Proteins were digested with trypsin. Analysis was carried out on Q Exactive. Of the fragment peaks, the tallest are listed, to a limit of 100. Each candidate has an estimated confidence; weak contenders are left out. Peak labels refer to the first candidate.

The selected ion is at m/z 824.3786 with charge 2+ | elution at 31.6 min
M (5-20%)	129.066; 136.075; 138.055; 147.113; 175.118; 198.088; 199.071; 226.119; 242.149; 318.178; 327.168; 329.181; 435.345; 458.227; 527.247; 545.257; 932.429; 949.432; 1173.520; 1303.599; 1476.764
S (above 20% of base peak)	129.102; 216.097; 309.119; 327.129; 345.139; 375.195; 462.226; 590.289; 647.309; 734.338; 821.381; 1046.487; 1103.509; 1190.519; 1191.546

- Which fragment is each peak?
  129.066 [int. GA]; 129.102 [y1-H2O]; 147.113 [y1]; 198.088 [int. SQ-H2O]; 199.071 [b2-H2O]; 216.097 [int. SQ]; 226.119 [int. PQ]; 242.149 [int. QL]; 318.178 [y4]; 327.129 [b3-H2O]; 329.181 [int. SQL]; 345.139 [b3]; 375.195 [y5]; 458.227 [b4]; 462.226 [y6]; 527.247 [b5-H2O]; 545.257 [b5]; 590.289 [y8]; 647.309 [y9]; 734.338 [y10]; 821.381 [y11]; 949.432 [y12]; 1046.487 [y13]; 1103.509 [y14]; 1173.520 [y15-NH3]; 1190.519 [y15]; 1303.599 [y16]

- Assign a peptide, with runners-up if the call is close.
  ESQLSGPQSSGGASGGGGK [99%]

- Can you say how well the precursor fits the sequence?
  theoretical_mz=824.3821; error=-4.2 ppm.